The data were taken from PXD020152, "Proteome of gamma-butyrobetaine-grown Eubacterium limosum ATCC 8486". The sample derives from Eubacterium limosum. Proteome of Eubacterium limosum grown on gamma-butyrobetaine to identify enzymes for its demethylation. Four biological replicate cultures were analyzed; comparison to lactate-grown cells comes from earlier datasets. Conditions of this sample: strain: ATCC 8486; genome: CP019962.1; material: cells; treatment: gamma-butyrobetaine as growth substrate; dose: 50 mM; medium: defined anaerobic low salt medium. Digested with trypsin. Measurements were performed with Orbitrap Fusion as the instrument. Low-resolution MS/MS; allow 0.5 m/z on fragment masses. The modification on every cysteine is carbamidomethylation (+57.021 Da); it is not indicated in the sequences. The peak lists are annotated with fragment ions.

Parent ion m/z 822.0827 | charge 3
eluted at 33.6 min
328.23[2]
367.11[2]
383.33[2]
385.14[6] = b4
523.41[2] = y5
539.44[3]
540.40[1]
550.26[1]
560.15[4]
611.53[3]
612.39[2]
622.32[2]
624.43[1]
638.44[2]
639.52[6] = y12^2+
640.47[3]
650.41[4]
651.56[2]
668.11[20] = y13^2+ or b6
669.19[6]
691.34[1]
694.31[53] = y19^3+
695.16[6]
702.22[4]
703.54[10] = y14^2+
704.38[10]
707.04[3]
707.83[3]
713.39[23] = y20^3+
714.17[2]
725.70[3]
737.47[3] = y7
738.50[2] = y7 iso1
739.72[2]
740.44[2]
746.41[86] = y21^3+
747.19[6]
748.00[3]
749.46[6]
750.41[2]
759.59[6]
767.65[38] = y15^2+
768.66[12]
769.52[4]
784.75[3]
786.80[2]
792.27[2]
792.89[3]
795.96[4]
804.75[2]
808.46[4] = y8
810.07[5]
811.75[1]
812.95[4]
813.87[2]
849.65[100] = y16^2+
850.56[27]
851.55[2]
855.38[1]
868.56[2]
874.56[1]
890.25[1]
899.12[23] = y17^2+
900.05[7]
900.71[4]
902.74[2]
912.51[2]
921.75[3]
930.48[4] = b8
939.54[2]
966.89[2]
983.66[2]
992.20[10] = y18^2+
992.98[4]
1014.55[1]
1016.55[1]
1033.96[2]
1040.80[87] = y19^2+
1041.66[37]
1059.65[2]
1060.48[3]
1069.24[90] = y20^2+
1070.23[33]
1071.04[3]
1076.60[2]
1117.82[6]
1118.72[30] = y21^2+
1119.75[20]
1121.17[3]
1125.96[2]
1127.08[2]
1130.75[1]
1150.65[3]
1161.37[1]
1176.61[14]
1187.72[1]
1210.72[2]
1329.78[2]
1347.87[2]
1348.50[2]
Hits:
1. IDVGPWVYEAGCPVLAVDHAPAK - 99%
Mods: only the fixed ones; Formula: C113H170N28O32S; Cleavages seen: 12 of 22; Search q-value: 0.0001; Stretches of unproven order: I1-D2, A10-G11, C12-L15, V17-D18, H19-K23